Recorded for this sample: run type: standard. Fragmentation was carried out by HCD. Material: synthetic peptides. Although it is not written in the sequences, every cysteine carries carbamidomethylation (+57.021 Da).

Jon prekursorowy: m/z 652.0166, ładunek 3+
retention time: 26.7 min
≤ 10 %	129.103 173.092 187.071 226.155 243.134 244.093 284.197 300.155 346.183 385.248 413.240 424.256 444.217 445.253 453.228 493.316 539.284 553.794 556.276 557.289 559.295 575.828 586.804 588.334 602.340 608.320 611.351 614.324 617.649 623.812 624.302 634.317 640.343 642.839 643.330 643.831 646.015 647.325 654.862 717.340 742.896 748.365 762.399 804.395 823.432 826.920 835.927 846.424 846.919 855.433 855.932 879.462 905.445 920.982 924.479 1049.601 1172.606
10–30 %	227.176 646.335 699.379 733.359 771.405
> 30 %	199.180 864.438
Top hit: LLGEGSPKPGITASSNVNGR
How sure: very strong
Next best: none
Modifications: none
Theoretical neutral mass: 1953.0280 Da
Intensity explained: 86%
Backbone bonds with an ion: 14 of 19
Neutral mass: 1953.028 Da
Order not shown by the fragments: P7-K8, P9-I11, N18-R20
Ion assignments: y18^2 = 864.438, a2 = 199.180, b2 = 227.176, y16^2 = 771.405, y7 = 733.359, y14^2 = 699.379, y18-NH3^2 = 855.932, y19^2 = 920.982, y17^2 = 835.927, y12 = 1172.606, y18-H2O^2 = 855.433, y8 = 804.395, internal PK = 226.155, y5 = 559.295, b3 = 284.197, precursor-H2O^3 = 646.015, y15^2 = 742.896, y9 = 905.445, y12^2 = 586.804, y16-H2O^2 = 762.399, b4 = 413.240, y3 = 346.183, b13^2 = 611.351, y4 = 445.253, b11 = 1049.601, b6-H2O = 539.284, a4 = 385.248, y9^2 = 453.228, b13-H2O^2 = 602.340, b12^2 = 575.828, internal LGE = 300.155, internal GE = 187.071, b6 = 557.289, b14^2 = 654.862, y19^3 = 614.324, internal TA = 173.092, internal GEG = 244.093, y9-H2O^2 = 444.217, internal PKPGI = 493.316, y17-H2O^2 = 826.920